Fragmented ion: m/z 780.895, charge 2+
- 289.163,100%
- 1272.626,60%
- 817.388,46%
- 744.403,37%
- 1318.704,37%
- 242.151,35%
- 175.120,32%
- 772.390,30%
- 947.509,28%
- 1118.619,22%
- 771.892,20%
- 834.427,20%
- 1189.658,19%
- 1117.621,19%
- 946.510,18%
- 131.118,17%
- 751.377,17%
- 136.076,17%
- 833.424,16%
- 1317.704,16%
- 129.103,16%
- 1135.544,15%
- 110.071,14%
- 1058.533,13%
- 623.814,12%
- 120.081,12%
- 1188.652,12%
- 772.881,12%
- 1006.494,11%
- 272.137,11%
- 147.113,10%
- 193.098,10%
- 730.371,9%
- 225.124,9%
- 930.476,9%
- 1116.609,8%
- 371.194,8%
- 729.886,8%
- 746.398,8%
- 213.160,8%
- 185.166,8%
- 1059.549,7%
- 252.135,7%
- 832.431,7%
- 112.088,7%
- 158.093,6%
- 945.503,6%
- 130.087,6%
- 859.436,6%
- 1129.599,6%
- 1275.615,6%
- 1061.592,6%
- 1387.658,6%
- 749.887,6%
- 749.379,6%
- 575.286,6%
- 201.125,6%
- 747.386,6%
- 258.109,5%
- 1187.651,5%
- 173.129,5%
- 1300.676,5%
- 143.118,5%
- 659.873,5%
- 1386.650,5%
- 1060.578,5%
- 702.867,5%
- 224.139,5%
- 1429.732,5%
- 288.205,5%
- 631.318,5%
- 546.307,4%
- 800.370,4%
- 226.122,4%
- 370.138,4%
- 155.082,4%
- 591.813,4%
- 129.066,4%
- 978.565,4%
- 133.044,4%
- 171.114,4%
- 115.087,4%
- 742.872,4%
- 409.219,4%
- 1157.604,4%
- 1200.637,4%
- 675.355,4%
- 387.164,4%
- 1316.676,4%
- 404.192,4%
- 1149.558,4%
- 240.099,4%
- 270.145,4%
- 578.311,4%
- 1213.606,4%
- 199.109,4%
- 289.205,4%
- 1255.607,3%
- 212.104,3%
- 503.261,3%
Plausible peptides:
  (+42.01)-NLREFDLQVDNR, probability 0.80
  another sequence or form, probability 0.20
Neutral mass: 1559.775 Da
Annotated peaks: imm. R-NH3 at 112.088, imm. F at 120.081, a1+ at 129.066, y1-NH3+ at 158.093, y1+ at 175.120, a2+ at 242.151, b2-H2O+ at 252.135, b2+ at 270.145, y2-NH3+ at 272.137, y2+ at 289.163, y3-NH3+ at 387.164, y3+ at 404.192, b3-NH3+ at 409.219, y4+ at 503.261, int. LREF at 546.307, y5+ at 631.318, y11++ at 702.867, y6+ at 744.403, prec-H2O++ at 771.892, prec-NH3++ at 772.390, b6-NH3+ at 800.370, b6+ at 817.388, y7+ at 859.436, b7+ at 930.476, y8+ at 1006.494, b8+ at 1058.533, a9+ at 1129.599, y9+ at 1135.544, b9+ at 1157.604, b10-NH3+ at 1255.607, b10+ at 1272.626

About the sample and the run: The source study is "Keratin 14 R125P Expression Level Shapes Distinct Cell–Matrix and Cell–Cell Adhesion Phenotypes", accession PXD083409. Species: Homo sapiens. Experimental condition: material: integrin adhesion complexes from keratinocytes; time: 72 h culture; extract: DTBP-crosslinked integrin adhesion complex isolation, in-gel trypsin digestion. Proteins were cut into peptides with trypsin. Measurements were performed with Q Exactive HF as the instrument.